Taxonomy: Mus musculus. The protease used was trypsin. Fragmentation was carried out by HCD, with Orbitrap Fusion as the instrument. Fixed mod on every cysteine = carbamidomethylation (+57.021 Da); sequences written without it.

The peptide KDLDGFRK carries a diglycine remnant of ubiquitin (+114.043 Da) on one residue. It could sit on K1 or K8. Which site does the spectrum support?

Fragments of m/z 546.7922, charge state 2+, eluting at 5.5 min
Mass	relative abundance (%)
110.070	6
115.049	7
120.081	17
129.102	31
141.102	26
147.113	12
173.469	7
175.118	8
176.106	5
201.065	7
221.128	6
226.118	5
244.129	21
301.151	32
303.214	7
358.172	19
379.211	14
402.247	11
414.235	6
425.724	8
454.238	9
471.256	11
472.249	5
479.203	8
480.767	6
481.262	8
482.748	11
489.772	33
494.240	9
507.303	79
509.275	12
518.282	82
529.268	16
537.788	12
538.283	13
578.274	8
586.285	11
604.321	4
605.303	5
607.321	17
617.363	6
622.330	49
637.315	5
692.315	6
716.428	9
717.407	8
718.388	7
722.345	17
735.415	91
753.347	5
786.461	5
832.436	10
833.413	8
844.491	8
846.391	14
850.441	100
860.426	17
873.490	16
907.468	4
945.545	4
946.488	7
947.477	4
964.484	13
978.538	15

K1, not K8, is consistent with y4 at 507.303, y6 at 735.415 and y7 at 850.441. The site is K1, that is, K[+114.0429]DLDGFRK.

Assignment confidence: 99%
Peak annotations:
y1	147.113
y2	303.214
y4	507.303
y5	622.330
y6	735.415
y7	850.441
y7^2+	425.724
b2	358.172
b3	471.256
b4	586.285
y1-H2O	129.102
y5-H2O	604.321
y5-NH3	605.303
y6-H2O	717.407
y6-NH3	718.388
y7-H2O	832.436
y7-NH3	833.413
precursor-H2O^2+	537.788
precursor-NH3^2+	538.283
Imm-F	120.081